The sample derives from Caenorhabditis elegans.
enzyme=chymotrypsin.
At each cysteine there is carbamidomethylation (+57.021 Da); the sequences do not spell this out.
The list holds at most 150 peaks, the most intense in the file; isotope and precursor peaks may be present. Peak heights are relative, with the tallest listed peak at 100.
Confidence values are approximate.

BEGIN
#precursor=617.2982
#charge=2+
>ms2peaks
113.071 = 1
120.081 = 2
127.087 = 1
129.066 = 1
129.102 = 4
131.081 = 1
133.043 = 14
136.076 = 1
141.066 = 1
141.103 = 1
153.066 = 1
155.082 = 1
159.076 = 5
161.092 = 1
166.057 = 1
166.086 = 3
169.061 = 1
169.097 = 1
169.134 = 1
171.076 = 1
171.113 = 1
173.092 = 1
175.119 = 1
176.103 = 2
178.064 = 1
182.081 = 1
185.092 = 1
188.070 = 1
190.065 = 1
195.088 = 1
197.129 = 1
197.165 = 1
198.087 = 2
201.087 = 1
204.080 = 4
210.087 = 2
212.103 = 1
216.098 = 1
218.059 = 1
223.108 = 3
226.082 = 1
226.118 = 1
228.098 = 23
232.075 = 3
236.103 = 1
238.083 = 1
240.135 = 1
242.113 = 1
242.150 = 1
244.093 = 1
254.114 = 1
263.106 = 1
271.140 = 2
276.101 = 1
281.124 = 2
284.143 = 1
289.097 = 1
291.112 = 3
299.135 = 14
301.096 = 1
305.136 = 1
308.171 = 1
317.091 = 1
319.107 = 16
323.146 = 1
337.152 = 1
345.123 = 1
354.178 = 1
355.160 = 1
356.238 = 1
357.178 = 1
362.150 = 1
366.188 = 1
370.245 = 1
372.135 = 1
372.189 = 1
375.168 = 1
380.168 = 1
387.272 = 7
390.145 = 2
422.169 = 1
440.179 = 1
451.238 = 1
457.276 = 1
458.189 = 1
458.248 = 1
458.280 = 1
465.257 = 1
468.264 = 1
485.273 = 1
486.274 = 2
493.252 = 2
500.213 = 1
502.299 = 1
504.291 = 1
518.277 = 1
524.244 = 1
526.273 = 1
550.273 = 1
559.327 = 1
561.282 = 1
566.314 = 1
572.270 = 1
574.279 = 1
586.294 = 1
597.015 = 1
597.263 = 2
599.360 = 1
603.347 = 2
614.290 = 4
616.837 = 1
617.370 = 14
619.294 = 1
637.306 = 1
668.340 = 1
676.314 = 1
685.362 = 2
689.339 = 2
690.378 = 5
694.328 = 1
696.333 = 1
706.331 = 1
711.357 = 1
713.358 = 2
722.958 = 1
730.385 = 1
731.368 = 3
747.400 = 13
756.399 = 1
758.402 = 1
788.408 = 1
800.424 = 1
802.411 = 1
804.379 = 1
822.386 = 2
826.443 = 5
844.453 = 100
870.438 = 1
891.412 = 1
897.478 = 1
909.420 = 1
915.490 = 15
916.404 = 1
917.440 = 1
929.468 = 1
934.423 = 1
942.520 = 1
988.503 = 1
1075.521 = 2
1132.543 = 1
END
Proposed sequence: TGCAPGSTDRVL (0.99)
PTMs: only the fixed ones | Precursor mass error: -0.1 ppm | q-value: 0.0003 | Protein match: Heterogeneous nuclear ribonucleoprotein K homolog (hrpk-1, P91277) | Species: Caenorhabditis elegans
Peak labels:
y8: 844.45
b3: 319.11
y9: 915.49
immonium C(cam): 133.04
y7: 747.40
y3: 387.27
b2: 159.08
y8-H2O: 826.44
y6: 690.38
internal-CA-CO: 204.08
internal-PGSTDR: 614.29
a3: 291.11
internal-CA: 232.08
y5: 603.35
y10: 1075.52
b4: 390.15
internal-GC: 218.06
a2: 131.08
y4: 502.30
y9-H2O: 897.48
internal-PGSTD: 458.19
y11: 1132.54
b4-H2O: 372.14
b2-H2O: 141.07
internal-PG: 155.08
y9²⁺: 458.25
b3-H2O: 301.10
internal-PGS: 242.11
a4: 362.15
internal-GCA: 289.10
y4-NH3: 485.27
internal-APG: 226.12
internal-GC-CO: 190.07
y3-NH3: 370.25
internal-PG-CO: 127.09
internal-AP: 169.10
internal-AP-CO: 141.10